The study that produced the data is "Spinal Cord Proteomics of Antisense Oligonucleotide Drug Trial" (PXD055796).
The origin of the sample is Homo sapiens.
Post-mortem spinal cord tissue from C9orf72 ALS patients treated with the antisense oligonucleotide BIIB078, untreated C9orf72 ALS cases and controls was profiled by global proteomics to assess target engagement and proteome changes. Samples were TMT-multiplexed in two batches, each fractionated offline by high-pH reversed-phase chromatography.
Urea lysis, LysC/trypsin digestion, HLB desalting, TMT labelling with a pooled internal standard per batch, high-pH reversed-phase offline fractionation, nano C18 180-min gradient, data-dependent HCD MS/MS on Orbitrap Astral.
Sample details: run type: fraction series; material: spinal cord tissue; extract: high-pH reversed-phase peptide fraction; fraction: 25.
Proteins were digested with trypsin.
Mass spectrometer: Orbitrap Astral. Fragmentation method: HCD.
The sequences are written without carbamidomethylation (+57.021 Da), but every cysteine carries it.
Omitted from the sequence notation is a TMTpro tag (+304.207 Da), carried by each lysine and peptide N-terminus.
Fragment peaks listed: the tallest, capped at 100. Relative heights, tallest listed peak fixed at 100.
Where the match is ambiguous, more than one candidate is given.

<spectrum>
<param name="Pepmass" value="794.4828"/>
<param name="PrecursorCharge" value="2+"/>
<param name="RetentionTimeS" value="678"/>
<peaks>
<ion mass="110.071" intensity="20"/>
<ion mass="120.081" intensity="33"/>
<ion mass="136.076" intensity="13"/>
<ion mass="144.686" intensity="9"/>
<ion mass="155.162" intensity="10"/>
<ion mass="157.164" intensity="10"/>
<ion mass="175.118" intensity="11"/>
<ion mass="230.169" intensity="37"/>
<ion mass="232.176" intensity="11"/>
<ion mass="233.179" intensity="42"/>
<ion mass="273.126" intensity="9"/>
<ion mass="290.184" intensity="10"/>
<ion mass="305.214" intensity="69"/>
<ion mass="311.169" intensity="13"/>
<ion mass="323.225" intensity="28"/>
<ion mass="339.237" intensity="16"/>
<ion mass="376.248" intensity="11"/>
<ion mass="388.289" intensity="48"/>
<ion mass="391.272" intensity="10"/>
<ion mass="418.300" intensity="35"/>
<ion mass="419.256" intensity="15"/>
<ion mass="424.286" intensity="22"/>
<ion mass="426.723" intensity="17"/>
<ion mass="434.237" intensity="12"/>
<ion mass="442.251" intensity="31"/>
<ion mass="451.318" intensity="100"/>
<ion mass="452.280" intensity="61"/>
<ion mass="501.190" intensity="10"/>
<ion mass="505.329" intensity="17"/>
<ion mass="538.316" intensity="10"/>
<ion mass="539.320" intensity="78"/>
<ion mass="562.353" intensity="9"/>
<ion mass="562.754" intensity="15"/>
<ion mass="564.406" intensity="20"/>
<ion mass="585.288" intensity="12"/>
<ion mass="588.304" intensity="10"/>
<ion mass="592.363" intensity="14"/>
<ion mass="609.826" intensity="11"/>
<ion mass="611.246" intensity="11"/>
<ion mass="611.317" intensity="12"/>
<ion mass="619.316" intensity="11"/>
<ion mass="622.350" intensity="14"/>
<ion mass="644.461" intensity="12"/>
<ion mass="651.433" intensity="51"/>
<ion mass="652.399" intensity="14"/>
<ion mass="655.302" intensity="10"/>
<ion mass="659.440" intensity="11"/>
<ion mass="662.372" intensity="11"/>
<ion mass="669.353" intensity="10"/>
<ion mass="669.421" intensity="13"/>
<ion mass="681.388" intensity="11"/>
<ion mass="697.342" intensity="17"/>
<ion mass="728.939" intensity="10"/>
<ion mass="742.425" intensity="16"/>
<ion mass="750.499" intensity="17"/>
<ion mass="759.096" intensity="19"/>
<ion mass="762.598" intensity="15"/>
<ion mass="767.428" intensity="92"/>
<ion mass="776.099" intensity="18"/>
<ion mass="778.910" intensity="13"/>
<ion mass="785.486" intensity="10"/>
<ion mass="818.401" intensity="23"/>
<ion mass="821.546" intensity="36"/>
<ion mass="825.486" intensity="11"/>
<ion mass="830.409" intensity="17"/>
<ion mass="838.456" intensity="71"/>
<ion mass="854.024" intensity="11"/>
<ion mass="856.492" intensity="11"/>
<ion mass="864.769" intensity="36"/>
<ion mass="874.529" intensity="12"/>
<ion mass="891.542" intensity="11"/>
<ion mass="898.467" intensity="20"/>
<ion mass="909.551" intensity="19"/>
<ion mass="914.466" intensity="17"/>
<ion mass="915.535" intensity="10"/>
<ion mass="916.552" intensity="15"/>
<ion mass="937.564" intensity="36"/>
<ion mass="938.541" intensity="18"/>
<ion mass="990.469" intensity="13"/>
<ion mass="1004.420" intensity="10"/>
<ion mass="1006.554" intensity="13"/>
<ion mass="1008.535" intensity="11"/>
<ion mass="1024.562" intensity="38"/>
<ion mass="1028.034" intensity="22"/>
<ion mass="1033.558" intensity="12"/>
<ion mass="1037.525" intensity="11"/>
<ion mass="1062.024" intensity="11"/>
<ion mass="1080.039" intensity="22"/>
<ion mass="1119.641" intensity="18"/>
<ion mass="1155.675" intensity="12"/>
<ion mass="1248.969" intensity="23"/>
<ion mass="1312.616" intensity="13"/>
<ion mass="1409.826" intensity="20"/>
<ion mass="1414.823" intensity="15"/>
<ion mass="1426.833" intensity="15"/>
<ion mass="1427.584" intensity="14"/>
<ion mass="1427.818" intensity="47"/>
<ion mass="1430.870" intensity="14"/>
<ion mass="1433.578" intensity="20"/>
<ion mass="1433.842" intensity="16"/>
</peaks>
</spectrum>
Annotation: y(1) +K = 451.318, y(2) +L = 564.406, y(3) +S = 651.433, y(4) +V = 750.499, y(5) +A = 821.546, b(1) +F = 452.280, b(2) +S = 539.320, b(3) +L = 652.399, b(4) +D = 767.428, b(5) +A = 838.456, b(7) +VS = 1024.562, b(7)-H2O = 1006.554, b(8)-H2O = 1119.641, a(1) = 424.286, parent-H2O(2+) = 785.486, immonium F = 120.081, cleaved tag = 305.214
Best candidate: FSLDAVSLK (0.99)
Calculated mass: 1586.9529 Da
Mass error: -1.2 ppm
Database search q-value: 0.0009
Order not shown by the fragments: none